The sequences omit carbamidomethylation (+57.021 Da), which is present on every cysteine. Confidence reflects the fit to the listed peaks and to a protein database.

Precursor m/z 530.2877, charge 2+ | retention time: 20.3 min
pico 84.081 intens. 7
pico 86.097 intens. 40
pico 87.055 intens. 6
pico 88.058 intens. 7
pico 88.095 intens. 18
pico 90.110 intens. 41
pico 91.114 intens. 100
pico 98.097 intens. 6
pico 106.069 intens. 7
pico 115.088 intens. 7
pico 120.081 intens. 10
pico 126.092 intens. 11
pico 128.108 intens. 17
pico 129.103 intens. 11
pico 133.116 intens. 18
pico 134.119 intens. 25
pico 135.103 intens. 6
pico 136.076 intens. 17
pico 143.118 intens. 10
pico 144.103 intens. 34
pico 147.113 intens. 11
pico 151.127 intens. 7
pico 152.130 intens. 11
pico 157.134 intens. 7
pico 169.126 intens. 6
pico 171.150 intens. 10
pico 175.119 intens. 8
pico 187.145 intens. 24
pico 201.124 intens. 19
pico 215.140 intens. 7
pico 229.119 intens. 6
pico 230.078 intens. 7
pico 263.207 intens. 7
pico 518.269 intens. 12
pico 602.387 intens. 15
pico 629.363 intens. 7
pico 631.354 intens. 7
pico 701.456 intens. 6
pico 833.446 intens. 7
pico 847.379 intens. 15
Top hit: DNEVVTGVVK 90%
Mods: none | Formula: C45H78N12O17 | Precursor error: +0.1 ppm | Explained intensity: 11% | Cleavages seen: 4 of 9 | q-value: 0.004 | Neutral mass: 1058.561 Da
Marked peaks: 84.081 -> Imm-K-17 | 87.055 -> Imm-N | 129.103 -> y_1-18 | 147.113 -> y_1 | 230.078 -> b_2 | 602.387 -> y_6 | 701.456 -> y_7

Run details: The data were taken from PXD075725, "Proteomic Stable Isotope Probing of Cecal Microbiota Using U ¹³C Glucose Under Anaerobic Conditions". Conditions of this sample: organism: mouse cecal microbiota; treatment: 100% U-13C glucose labelling; medium: deoxygenated M9 medium with 0.3 g/L sodium thioglycolate; setting: anaerobic incubation. The peptides come from proteins digested with trypsin. The instrument in this experiment was Orbitrap Fusion Lumos; ions were fragmented by HCD.